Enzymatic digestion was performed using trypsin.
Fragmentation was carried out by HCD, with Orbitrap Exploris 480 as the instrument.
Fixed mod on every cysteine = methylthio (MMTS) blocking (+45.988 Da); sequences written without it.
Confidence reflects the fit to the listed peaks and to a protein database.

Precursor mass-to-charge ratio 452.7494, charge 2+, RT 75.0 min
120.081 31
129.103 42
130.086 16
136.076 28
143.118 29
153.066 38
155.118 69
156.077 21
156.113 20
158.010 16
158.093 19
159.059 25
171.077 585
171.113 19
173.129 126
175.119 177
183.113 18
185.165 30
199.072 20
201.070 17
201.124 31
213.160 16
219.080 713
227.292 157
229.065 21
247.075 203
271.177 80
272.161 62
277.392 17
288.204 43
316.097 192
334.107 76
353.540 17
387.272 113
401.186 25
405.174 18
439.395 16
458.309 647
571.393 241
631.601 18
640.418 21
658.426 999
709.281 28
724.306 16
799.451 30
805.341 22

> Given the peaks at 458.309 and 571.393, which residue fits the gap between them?
gap=113.084; residue=leucine or isoleucine (L/I); residue mass=113.084

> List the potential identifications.
DMSIAVLR (confidence 99%)

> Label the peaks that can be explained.
mz,ion
143.118,AV-CO internal
158.093,y1-NH3
171.113,AV internal
173.129,SI-CO internal
175.119,y1
183.113,SI-H2O internal
185.165,VL-CO internal
201.124,SI internal
213.160,VL internal
219.080,a2
229.065,b2-H2O
247.075,b2
271.177,y2-NH3
272.161,SIA internal
288.204,y2
316.097,b3-H2O
334.107,b3
387.272,y3
458.309,y4
571.393,y5
640.418,y6-H2O
658.426,y6

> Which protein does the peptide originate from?
tRNA (guanine(26)-N(2))-dimethyltransferase 1 (At5g15810, Q9LFU5), residues 37 to 44 (not unique: other genes encoding it, 6).

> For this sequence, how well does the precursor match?
Theoretical m/z = 452.7497, thus error = -0.6 ppm.

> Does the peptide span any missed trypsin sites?
No missed cleavages.